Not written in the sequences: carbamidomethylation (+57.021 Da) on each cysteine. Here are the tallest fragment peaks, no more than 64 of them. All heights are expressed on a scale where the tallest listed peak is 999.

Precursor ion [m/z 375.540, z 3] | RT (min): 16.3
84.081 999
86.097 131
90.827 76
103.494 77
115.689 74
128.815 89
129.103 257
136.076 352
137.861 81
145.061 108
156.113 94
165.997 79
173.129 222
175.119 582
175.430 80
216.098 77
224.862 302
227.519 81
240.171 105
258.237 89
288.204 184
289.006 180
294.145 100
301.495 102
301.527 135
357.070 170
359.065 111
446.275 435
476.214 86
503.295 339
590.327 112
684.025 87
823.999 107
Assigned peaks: 175.119: y1+ | 288.204: y2+ | 446.275: y4+ | 503.295: y5+ | 590.327: y6+ | 129.103: b2++ | 240.171: b2-NH3+ | 145.061: int SG | 216.098: int SGA | 84.081: K-NH3 immonium | 86.097: L/I immonium | 136.076: Y immonium
Candidate: KKYDSGASIR
Probability: 0.99
Modifications: none
Formula: C48H81N15O16
Monoisotopic mass: 1123.5986 Da
Share of listed intensity explained: 60%
Bond coverage: 6 of 9
Protein: Helix-turn-helix domain-containing protein (OGH68_08015, A0ABY6I597)
Location: 25-34
Taxon: Streptomyces peucetius
Measured neutral mass: 1123.598 Da

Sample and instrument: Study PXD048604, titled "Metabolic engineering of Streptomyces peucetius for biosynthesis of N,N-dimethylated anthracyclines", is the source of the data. Taxonomy: Streptomyces peucetius subsp. caesius. The protease used was trypsin. The peptide ions were fragmented by HCD; the mass spectrometer was Q Exactive HF.